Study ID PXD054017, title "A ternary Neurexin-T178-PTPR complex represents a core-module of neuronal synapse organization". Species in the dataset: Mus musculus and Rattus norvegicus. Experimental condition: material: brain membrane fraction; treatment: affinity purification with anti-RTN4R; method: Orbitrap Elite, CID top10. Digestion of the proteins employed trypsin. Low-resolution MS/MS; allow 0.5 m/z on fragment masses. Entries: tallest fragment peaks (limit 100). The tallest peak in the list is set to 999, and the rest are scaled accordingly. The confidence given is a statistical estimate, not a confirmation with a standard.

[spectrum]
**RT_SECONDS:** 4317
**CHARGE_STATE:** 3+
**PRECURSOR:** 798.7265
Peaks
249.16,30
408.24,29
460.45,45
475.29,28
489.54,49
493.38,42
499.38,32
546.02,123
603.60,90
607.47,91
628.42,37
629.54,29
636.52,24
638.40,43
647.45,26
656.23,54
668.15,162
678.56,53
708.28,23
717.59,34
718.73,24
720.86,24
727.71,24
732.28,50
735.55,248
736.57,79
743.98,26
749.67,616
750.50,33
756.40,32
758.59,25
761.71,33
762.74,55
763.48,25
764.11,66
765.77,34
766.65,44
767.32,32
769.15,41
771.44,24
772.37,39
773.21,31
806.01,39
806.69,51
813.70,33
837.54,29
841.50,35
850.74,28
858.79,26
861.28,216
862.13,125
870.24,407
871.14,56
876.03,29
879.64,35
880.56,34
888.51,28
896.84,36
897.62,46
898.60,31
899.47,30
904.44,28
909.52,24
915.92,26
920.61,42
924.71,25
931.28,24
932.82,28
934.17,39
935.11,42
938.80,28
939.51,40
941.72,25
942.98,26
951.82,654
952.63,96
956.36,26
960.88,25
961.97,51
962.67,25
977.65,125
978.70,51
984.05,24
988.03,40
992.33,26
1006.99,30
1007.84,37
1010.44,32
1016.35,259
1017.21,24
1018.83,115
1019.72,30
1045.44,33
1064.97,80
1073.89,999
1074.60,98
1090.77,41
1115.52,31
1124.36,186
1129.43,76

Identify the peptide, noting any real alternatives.
FTDEYQLYEDIGK[+57.0215]GAFSVVR (90%)

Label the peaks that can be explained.
249.16 (b2) | 460.45 (y4) | 475.29 (b4-18) | 493.38 (b4) | 546.02 (y10^2) | 603.60 (y11^2) | 607.47 (y5) | 668.15 (y12^2) | 678.56 (y6) | 735.55 (y7) | 736.57 (y7 13C) | 749.67 (y13^2) | 861.28 (y15-18^2) | 870.24 (y15^2) | 920.61 (y8) | 951.82 (y16^2) | 977.65 (y9) | 978.70 (y9 13C) | 1016.35 (y17^2) | 1073.89 (y18^2) | 1090.77 (y10) | 1124.36 (y19^2)

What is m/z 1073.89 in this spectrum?
m/z 1073.89 is y18^2: the last 18 residues (DEYQLYEDIGKGAFSVVR), charge 2+.

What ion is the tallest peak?
Assignment for m/z 1073.89: y18^2, i.e. the last 18 residues (DEYQLYEDIGKGAFSVVR), charge 2+.

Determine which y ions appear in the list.
y4, y5, y6, y7, y8, y9, y10, y11, y12, y13, y15, y16, y17, y18 and y19.